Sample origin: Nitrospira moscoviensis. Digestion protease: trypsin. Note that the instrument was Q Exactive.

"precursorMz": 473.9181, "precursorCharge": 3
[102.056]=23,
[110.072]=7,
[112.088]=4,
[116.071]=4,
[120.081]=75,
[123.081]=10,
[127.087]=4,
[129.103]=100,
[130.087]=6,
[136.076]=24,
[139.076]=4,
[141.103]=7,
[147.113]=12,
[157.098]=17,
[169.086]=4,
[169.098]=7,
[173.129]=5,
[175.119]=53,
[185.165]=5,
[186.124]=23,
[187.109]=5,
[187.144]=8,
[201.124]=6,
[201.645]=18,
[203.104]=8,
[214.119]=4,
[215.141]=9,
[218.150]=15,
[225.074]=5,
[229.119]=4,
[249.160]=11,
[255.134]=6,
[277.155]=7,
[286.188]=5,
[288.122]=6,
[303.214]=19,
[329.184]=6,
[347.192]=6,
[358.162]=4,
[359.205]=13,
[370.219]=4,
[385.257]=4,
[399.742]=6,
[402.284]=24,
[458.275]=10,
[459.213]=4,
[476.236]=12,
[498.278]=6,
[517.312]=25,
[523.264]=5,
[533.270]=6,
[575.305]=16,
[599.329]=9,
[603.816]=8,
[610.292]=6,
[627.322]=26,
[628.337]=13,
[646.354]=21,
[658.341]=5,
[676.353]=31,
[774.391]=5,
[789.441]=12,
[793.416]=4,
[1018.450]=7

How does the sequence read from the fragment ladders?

The neutral mass is 1418.732 Da for the 3+ precursor at m/z 473.9181.

The y ions, taken from the C-terminus, build up from water plus a proton (19.018):
y1 175.119: +156.101 = R
y2 303.214: +128.095 = K
y3 402.284: +99.070 = V
y4 517.312: +115.028 = D
y5 646.354: +129.042 = E
y6 793.416: +147.062 = F
Beyond the last y ion, up to the whole peptide (MH+): 626.32 = an unread stretch

With a proton (1.007) as the starting point, the b ladder from the N-terminus reads:
b2 214.119: +213.112 = a mass that would fit G + R, or N + V
b3 370.219: +156.100 = R
b4 498.278: +128.059 = Q
b5 627.322: +129.044 = E
b6 774.391: +147.069 = F

Result: <gap 213.112>RQEFEDVKR, incomplete where a mass is shown.

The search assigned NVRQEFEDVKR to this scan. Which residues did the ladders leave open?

NV accounts for the 213.112 gap (calc. 213.111).
Whole peptide: calculated 1418.727 Da, measured 1418.732.

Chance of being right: 0.99
Annotation: imm E at 102.056; imm R-NH3 at 112.088; imm F at 120.081; y1 at 175.119; a2 at 186.124; y3++ at 201.645; b2 at 214.119; y2-NH3 at 286.188; y2 at 303.214; b3 at 370.219; y3-NH3 at 385.257; y3 at 402.284; b4 at 498.278; y4 at 517.312; a5 at 599.329; y9++ at 603.816; b5-NH3 at 610.292; b5 at 627.322; y5-H2O at 628.337; y5 at 646.354; b6 at 774.391; y6 at 793.416